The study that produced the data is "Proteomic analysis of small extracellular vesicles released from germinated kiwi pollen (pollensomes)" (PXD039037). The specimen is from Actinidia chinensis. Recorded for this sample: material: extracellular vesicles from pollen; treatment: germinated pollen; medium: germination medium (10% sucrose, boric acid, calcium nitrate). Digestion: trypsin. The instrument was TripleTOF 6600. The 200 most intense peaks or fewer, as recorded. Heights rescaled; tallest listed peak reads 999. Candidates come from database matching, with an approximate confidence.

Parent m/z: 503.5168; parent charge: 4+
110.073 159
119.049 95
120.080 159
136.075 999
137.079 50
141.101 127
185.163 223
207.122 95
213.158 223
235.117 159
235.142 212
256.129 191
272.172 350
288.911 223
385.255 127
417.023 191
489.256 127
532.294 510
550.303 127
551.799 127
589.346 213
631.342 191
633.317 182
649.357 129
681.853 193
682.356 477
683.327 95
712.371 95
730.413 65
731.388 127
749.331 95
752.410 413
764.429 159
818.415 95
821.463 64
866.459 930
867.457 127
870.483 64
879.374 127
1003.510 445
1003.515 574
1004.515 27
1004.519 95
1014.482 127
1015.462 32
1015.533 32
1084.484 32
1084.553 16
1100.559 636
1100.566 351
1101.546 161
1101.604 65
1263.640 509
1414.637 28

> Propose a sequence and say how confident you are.
VLYSSVVYPHNYGFIPR
P(correct): 99%

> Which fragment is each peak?
272.172 y2, 385.255 y3, 589.346 y5, 752.410 y6, 866.459 y7, 1003.510 y8, 1100.566 y9, 1263.640 y10, 681.853 y11++, 731.388 y12++, 818.415 y14++, 213.158 b2, 649.357 b6, 631.342 b6-H2O, 730.413 b7-H2O, 185.163 a2, 207.122 PH-CO internal, 235.117 PH internal, 110.073 imm H, 120.080 imm F, 136.075 imm Y, 137.079 imm Y isotope, 867.457 y7 isotope, 1004.515 y8 isotope, 1004.519 y8 isotope